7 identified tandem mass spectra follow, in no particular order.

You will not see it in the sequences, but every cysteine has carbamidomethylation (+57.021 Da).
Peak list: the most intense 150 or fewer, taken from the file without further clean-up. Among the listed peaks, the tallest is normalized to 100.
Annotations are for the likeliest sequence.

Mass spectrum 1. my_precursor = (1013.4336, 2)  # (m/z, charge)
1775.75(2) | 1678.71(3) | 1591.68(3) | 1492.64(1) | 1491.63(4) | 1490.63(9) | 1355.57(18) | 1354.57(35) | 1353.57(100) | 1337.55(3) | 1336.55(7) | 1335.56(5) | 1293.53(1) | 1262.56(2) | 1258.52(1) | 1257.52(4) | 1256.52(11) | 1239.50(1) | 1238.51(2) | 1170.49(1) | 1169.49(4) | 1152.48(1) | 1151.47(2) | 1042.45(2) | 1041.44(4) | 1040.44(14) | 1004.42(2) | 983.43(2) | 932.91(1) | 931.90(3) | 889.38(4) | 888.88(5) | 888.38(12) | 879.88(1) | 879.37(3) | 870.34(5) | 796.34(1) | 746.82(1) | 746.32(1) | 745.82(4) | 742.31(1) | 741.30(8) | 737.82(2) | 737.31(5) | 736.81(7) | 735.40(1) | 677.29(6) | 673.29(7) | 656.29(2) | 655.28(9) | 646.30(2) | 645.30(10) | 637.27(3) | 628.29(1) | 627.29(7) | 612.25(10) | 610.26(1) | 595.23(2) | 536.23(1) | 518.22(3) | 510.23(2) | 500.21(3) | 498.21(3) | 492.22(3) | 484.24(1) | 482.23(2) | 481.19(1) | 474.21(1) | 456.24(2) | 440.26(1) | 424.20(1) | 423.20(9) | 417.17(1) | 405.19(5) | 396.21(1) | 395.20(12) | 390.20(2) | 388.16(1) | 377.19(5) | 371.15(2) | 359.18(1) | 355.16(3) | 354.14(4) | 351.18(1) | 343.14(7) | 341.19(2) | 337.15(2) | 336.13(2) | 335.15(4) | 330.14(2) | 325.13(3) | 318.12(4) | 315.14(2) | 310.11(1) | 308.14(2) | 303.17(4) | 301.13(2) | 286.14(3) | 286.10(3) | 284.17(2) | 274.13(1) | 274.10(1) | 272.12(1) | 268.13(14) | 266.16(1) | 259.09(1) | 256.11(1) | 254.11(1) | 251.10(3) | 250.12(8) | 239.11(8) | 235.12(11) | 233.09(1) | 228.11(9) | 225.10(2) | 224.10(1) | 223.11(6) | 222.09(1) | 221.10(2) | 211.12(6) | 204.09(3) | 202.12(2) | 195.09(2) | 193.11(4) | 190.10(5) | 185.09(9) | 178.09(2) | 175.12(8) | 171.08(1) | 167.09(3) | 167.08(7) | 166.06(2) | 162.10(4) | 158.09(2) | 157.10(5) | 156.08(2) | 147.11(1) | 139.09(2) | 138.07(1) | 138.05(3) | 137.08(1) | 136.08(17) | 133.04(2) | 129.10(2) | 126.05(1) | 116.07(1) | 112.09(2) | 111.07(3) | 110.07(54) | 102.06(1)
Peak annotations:
m/z 175.12: y1
m/z 335.15: y2
m/z 498.21: y3
m/z 612.25: y4
m/z 741.30: y5
m/z 870.34: y6
m/z 983.43: y7
m/z 1040.44: y8
m/z 1169.49: y9
m/z 1256.52: y10
m/z 1353.57: y11
m/z 677.29: y11(2+)
m/z 1490.63: y12
m/z 745.82: y12(2+)
m/z 1591.68: y13
m/z 796.34: y13(2+)
m/z 1678.71: y14
m/z 1775.75: y15
m/z 888.38: y15(2+)
m/z 931.90: y16(2+)
m/z 251.10: b2
m/z 536.23: b5
m/z 673.29: b6
m/z 158.09: y1-NH3
m/z 318.12: y2-NH3
m/z 481.19: y3-NH3
m/z 595.23: y4-NH3
m/z 1151.47: y9-H2O
m/z 1238.51: y10-H2O
m/z 1335.56: y11-H2O
m/z 1336.55: y11-NH3
m/z 736.81: y12-H2O(2+)
m/z 879.37: y15-H2O(2+)
m/z 233.09: b2-H2O
m/z 330.14: b3-H2O
m/z 417.17: b4-H2O
m/z 518.22: b5-H2O
m/z 655.28: b6-H2O
m/z 223.11: a2
m/z 645.30: a6
m/z 1004.42: precursor-H2O(2+)
m/z 157.10: int. SP-CO
m/z 167.08: int. SP-H2O
m/z 185.09: int. SP
m/z 211.12: int. TH-CO
m/z 221.10: int. TH-H2O
m/z 235.12: int. HP
m/z 239.11: int. TH
m/z 254.11: int. SPS-H2O
m/z 259.09: int. EE
m/z 268.13: int. PST-H2O
m/z 272.12: int. SPS
m/z 274.10: int. SEG
m/z 286.14: int. PST
m/z 371.15: int. PSEG
m/z 423.20: int. PSTH
m/z 484.24: int. PSEGL
m/z 102.06: imm(E)
m/z 110.07: imm(H)
m/z 112.09: imm(R-NH3)
m/z 133.04: imm(C(cam))
m/z 136.08: imm(Y)
m/z 111.07: imm(H) M+1
m/z 137.08: imm(Y) M+1
m/z 424.20: int. PSTH M+1
m/z 646.30: a6 M+1
m/z 656.29: b6-H2O M+1
m/z 737.31: y12-H2O(2+) M+1
m/z 737.82: y12-H2O(2+) M+2
m/z 746.32: y12(2+) M+1
m/z 746.82: y12(2+) M+2
m/z 879.88: y15-H2O(2+) M+1
m/z 888.88: y15(2+) M+1
m/z 889.38: y15(2+) M+2
m/z 1041.44: y8 M+1
m/z 1042.45: y8 M+2
m/z 1152.48: y9-H2O M+1
m/z 1170.49: y9 M+1
m/z 1239.50: y10-H2O M+1
m/z 1257.52: y10 M+1
m/z 1258.52: y10 M+2
m/z 1337.55: y11-NH3 M+1
m/z 1354.57: y11 M+1
m/z 1355.57: y11 M+2
m/z 1491.63: y12 M+1
m/z 1492.64: y12 M+2
Possible peptides:
#1 YSPSTHPSEGLEENYCR [99%]
Modifications: only the fixed ones; Theoretical neutral mass: 2024.8534 Da; Error: -0.4 ppm; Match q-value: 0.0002; Protein's organism: Rattus norvegicus; Residues the ladder does not order: none

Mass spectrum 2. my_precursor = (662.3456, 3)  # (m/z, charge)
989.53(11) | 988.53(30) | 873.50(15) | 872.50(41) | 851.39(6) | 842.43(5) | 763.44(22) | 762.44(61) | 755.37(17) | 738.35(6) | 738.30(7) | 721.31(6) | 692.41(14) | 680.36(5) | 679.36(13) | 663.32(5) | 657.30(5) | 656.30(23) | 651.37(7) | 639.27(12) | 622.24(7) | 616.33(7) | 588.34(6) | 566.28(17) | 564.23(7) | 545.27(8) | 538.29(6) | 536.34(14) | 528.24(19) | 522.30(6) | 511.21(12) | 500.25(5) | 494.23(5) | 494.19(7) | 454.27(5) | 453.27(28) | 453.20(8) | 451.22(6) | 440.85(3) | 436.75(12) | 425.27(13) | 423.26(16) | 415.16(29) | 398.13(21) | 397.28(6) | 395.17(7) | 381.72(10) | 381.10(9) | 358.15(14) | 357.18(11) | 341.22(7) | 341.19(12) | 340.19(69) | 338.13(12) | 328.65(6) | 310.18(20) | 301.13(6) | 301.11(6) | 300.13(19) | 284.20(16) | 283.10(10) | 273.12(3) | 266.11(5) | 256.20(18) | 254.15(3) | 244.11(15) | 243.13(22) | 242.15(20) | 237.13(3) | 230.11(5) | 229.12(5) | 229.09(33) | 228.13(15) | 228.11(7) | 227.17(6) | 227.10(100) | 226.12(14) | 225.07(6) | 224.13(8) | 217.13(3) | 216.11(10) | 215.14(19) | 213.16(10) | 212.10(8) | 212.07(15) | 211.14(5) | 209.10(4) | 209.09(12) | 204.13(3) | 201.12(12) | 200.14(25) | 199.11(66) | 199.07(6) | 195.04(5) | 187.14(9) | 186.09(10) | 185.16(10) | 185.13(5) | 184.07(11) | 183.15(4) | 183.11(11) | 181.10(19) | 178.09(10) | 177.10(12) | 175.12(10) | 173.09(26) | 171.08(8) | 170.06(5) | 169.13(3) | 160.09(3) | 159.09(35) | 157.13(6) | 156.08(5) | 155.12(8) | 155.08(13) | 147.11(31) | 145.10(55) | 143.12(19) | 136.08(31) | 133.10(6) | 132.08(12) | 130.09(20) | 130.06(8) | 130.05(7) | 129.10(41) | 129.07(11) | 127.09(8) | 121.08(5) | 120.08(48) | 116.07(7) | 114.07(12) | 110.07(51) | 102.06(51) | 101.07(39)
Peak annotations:
m/z 147.11: y1
m/z 310.18: y2
m/z 423.26: y3
m/z 536.34: y4
m/z 762.44: y6
m/z 381.72: y6(2+)
m/z 988.53: y8
m/z 229.09: b2
m/z 300.13: b3
m/z 415.16: b4
m/z 528.24: b5
m/z 656.30: b6
m/z 755.37: b7
m/z 129.10: y1-H2O
m/z 130.09: y1-NH3
m/z 212.07: b2-NH3
m/z 283.10: b3-NH3
m/z 398.13: b4-NH3
m/z 511.21: b5-NH3
m/z 639.27: b6-NH3
m/z 738.35: b7-NH3
m/z 500.25: a5
m/z 301.11: int. NAD
m/z 340.19: int. LEP
m/z 341.22: int. LQV
m/z 357.18: int. DLQ
m/z 453.20: int. EPEP
m/z 453.27: int. PELL
m/z 566.28: int. PEPEL
m/z 616.33: int. PELLY
m/z 679.36: int. PEPELL
m/z 101.07: imm(Q)
m/z 102.06: imm(E)
m/z 136.08: imm(Y)
m/z 341.19: int. LEP M+1
m/z 454.27: int. PELL M+1
m/z 657.30: b6 M+1
m/z 680.36: int. PEPELL M+1
m/z 763.44: y6 M+1
m/z 989.53: y8 M+1
Possible peptides:
#1 NNADLQVLEPEPELLYK [99%]
Modifications: none; Theoretical neutral mass: 1984.0153 Da; Error: -0.2 ppm; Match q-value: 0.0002; Protein's organism: Rattus norvegicus; Residues the ladder does not order: L8-E9, P10-E11, P12-E13

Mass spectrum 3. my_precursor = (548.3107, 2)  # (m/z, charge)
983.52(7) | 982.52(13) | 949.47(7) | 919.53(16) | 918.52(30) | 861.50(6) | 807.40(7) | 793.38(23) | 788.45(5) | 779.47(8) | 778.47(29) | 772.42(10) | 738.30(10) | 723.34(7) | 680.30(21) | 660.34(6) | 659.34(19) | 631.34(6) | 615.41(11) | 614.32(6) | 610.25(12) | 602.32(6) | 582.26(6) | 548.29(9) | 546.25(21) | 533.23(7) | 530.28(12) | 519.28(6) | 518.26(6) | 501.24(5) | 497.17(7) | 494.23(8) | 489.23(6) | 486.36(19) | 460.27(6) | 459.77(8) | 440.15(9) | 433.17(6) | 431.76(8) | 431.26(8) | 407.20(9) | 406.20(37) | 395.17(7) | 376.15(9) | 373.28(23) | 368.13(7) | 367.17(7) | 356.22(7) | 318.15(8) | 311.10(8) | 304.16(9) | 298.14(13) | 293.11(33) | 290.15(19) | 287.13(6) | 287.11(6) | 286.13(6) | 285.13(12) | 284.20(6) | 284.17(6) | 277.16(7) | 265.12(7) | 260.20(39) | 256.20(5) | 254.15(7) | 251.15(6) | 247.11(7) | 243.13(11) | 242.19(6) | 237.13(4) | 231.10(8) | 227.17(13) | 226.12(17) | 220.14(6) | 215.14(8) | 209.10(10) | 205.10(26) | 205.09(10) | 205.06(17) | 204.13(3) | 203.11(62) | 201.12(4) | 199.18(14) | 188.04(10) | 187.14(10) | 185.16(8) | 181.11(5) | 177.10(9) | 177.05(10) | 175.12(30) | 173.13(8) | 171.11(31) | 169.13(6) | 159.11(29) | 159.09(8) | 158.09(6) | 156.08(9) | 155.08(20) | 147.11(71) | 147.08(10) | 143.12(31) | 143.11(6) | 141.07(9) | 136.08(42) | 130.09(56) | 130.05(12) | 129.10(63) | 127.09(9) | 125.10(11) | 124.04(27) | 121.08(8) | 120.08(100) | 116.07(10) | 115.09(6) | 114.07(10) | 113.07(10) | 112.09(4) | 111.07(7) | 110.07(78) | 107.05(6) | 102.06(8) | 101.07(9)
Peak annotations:
m/z 147.11: y1
m/z 260.20: y2
m/z 373.28: y3
m/z 486.36: y4
m/z 615.41: y5
m/z 778.47: y6
m/z 982.52: y8
m/z 171.11: b2
m/z 318.15: b3
m/z 610.25: b5
m/z 723.34: b6
m/z 129.10: y1-H2O
m/z 130.09: y1-NH3
m/z 242.19: y2-H2O
m/z 861.50: y7-CH4SO
m/z 918.52: y8-CH4SO
m/z 254.15: b3-CH4SO
m/z 546.25: b5-CH4SO
m/z 659.34: b6-CH4SO
m/z 772.42: b7-CH4SO
m/z 143.12: a2
m/z 582.26: a5
m/z 356.22: int. ELL
m/z 368.13: int. GM[Oxidation]Y
m/z 406.20: int. YEL
m/z 440.15: int. M[Oxidation]YE
m/z 497.17: int. GM[Oxidation]YE
m/z 519.28: int. YELL
m/z 102.06: imm(E)
m/z 136.08: imm(Y)
m/z 407.20: int. YEL M+1
m/z 660.34: b6-CH4SO M+1
m/z 779.47: y6 M+1
m/z 919.53: y8-CH4SO M+1
m/z 983.52: y8 M+1
Possible peptides:
#1 LGM[Oxidation]YELLLK [99%]
Modifications: oxidation on M3; Theoretical neutral mass: 1094.6046 Da; Error: +2.1 ppm; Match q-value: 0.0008; Protein's organism: Rattus norvegicus; Residues the ladder does not order: none

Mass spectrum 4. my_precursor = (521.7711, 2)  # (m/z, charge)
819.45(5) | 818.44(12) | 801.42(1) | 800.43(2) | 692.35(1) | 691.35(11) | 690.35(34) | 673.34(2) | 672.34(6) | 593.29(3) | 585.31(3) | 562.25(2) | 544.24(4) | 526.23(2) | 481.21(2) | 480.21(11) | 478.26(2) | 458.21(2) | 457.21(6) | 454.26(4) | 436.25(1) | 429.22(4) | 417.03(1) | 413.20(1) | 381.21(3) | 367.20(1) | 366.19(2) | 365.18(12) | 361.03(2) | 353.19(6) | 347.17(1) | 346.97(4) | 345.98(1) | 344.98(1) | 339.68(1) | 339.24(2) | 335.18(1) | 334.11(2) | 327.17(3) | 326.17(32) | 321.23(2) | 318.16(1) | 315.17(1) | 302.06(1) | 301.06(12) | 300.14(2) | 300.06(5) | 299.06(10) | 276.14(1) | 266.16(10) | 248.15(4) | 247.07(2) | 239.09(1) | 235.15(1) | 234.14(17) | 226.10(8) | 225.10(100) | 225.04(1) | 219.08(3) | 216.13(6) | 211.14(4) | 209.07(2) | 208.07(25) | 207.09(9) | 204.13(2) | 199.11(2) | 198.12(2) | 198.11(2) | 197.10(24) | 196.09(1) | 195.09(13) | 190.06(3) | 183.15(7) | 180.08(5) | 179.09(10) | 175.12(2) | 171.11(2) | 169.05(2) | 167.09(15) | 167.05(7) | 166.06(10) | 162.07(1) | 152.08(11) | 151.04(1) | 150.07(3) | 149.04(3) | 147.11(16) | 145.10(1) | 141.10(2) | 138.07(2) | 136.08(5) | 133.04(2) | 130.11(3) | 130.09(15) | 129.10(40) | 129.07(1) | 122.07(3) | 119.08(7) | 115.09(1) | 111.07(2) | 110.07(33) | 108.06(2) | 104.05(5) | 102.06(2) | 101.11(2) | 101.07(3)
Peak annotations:
m/z 147.11: y1
m/z 234.14: y2
m/z 365.18: y3
m/z 480.21: y4
m/z 593.29: y5
m/z 690.35: y6
m/z 818.44: y7
m/z 478.26: y8(2+)
m/z 225.10: b2
m/z 353.19: b3
m/z 339.68: b6(2+)
m/z 129.10: y1-H2O
m/z 130.09: y1-NH3
m/z 216.13: y2-H2O
m/z 347.17: y3-H2O
m/z 672.34: y6-H2O
m/z 800.43: y7-H2O
m/z 801.42: y7-NH3
m/z 207.09: b2-H2O
m/z 335.18: b3-H2O
m/z 197.10: a2
m/z 183.15: int. PL-CO
m/z 211.14: int. PL
m/z 219.08: int. MS
m/z 247.07: int. DM
m/z 266.16: int. HK
m/z 326.17: int. PLD
m/z 334.11: int. DMS
m/z 339.24: int. KPL
m/z 454.26: int. KPLD
m/z 457.21: int. PLDM
m/z 544.24: int. PLDMS
m/z 101.11: imm(K)
m/z 104.05: imm(M)
m/z 110.07: imm(H)
m/z 111.07: imm(H) M+1
m/z 130.11: y1-H2O M+1
m/z 198.11: a2 M+1
m/z 226.10: b2 M+1
m/z 235.15: y2 M+1
m/z 327.17: int. PLD M+1
m/z 366.19: y3 M+1
m/z 458.21: int. PLDM M+1
m/z 481.21: y4 M+1
m/z 673.34: y6-H2O M+1
m/z 691.35: y6 M+1
m/z 692.35: y6 M+2
m/z 819.45: y7 M+1
Possible peptides:
#1 SHKPLDMSK [99%]
Modifications: none; Theoretical neutral mass: 1041.5277 Da; Error: -0.1 ppm; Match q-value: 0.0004; Residues the ladder does not order: none

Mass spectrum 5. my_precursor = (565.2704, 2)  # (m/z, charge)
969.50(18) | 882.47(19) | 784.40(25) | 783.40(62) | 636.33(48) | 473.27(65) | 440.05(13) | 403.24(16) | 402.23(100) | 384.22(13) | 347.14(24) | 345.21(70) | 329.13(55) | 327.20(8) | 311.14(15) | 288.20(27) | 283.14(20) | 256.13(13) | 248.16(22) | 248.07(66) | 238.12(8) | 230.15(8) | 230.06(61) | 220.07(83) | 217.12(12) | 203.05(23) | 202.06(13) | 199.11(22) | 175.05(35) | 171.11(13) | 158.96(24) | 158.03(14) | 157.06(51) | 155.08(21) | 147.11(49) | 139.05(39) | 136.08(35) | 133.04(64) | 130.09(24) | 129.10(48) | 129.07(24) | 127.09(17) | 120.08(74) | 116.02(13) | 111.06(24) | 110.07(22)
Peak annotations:
m/z 147.11: y1
m/z 248.16: y2
m/z 345.21: y3
m/z 402.23: y4
m/z 473.27: y5
m/z 636.33: y6
m/z 783.40: y7
m/z 882.47: y8
m/z 969.50: y9
m/z 248.07: b2
m/z 347.14: b3
m/z 129.10: y1-H2O
m/z 130.09: y1-NH3
m/z 230.15: y2-H2O
m/z 327.20: y3-H2O
m/z 384.22: y4-H2O
m/z 230.06: b2-H2O
m/z 329.13: b3-H2O
m/z 133.04: a1
m/z 220.07: a2
m/z 127.09: int. GP-CO
m/z 129.07: int. AG
m/z 155.08: int. GP
m/z 171.11: int. PT-CO
m/z 199.11: int. PT
m/z 238.12: int. GPT-H2O
m/z 256.13: int. GPT
m/z 283.14: int. FY-CO
m/z 311.14: int. FY
m/z 120.08: imm(F)
m/z 136.08: imm(Y)
m/z 403.24: y4 M+1
m/z 784.40: y7 M+1
Possible peptides:
#1 CSVFYAGPTK [99%]
Modifications: only the fixed ones; Theoretical neutral mass: 1128.5274 Da; Error: -1.0 ppm; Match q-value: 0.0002; Residues the ladder does not order: none

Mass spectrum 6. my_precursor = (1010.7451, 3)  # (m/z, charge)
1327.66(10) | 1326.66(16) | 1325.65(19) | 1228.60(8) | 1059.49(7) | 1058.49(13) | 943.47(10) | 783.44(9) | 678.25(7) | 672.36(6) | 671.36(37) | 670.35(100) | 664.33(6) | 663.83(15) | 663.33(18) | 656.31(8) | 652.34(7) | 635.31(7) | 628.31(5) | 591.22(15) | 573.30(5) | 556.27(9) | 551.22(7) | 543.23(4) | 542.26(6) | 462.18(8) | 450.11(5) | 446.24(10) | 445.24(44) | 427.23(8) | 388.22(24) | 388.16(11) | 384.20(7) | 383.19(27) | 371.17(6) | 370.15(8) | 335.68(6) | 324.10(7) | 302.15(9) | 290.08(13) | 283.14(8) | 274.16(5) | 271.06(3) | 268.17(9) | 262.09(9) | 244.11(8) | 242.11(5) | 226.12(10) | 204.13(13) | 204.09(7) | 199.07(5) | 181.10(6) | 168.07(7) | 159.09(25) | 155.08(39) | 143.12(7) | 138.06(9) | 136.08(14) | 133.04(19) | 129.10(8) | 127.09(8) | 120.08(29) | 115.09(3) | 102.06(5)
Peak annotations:
m/z 204.13: y2
m/z 388.22: y4
m/z 445.24: y5
m/z 573.30: y6
m/z 670.35: y7
m/z 335.68: y7(2+)
m/z 783.44: y8
m/z 943.47: y9
m/z 1058.49: y10
m/z 1228.60: y12
m/z 1325.65: y13
m/z 663.33: y13(2+)
m/z 129.10: y1-H2O
m/z 427.23: y5-H2O
m/z 556.27: y6-NH3
m/z 652.34: y7-H2O
m/z 127.09: int. PG-CO
m/z 155.08: int. PG
m/z 226.12: int. PQ
m/z 242.11: int. SPG
m/z 244.11: int. GW
m/z 262.09: int. CE-CO
m/z 268.17: int. PGL
m/z 283.14: int. PQG
m/z 290.08: int. CE
m/z 302.15: int. PGF
m/z 324.10: int. YC
m/z 371.17: int. CLP
m/z 383.19: int. PGLD
m/z 450.11: int. CEC
m/z 462.18: int. PGFC
m/z 543.23: int. PGLDC
m/z 591.22: int. PGFCE
m/z 656.31: int. PGLDCL
m/z 102.06: imm(E)
m/z 120.08: imm(F)
m/z 133.04: imm(C(cam))
m/z 136.08: imm(Y)
m/z 159.09: imm(W)
m/z 384.20: int. PGLD M+1
m/z 446.24: y5 M+1
m/z 663.83: y13(2+) M+1
m/z 664.33: y13(2+) M+2
m/z 671.36: y7 M+1
m/z 672.36: y7 M+2
m/z 1059.49: y10 M+1
m/z 1326.66: y13 M+1
m/z 1327.66: y13 M+2
Possible peptides:
#1 GDGWYCECSPGFCEPGLDCLPQGPSGK [90%]
Modifications: only the fixed ones; Theoretical neutral mass: 3029.2089 Da; Error: +1.5 ppm; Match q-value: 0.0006; Protein's organism: Rattus norvegicus; Residues the ladder does not order: G1-E14, G16-L17, P24-S25, G26-K27

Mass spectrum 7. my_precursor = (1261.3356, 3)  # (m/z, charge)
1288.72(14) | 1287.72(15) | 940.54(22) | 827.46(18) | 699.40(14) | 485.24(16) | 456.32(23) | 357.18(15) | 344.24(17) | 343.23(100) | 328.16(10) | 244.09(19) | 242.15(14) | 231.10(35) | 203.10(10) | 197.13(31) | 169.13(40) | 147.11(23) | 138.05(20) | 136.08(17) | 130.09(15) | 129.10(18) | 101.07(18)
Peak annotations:
m/z 147.11: y1
m/z 343.23: y3
m/z 456.32: y4
m/z 699.40: y6
m/z 827.46: y7
m/z 940.54: y8
m/z 1287.72: y11
m/z 231.10: b2
m/z 129.10: y1-H2O
m/z 130.09: y1-NH3
m/z 203.10: a2
m/z 169.13: int. PV-CO
m/z 197.13: int. PV
m/z 242.15: int. IQ
m/z 244.09: int. DQ
m/z 328.16: int. NNV
m/z 357.18: int. LDQ
m/z 485.24: int. IQQD
m/z 101.07: imm(Q)
m/z 136.08: imm(Y)
m/z 344.24: y3 M+1
m/z 1288.72: y11 M+1
Possible peptides:
#1 TEVTTNNVLLYLDQVTNQTLSFSFIIQQDIPVK [90%]
Modifications: none; Theoretical neutral mass: 3780.9826 Da; Error: +0.6 ppm; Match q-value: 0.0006; Residues the ladder does not order: T1-E2, V3-F22, S23-I25, Q28-D29, P31-V32

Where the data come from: Sample origin: Rattus norvegicus. Scent marks, urine or clitoral gland extracts diluted in 25 mM ammonium bicarbonate, in-solution trypsin digestion; nanoLC C18 (50 cm) 3-40% acetonitrile gradient, Q Exactive or Q Exactive HF, DDA top-10 HCD, label-free quantification. Enzyme used for proteolysis: trypsin.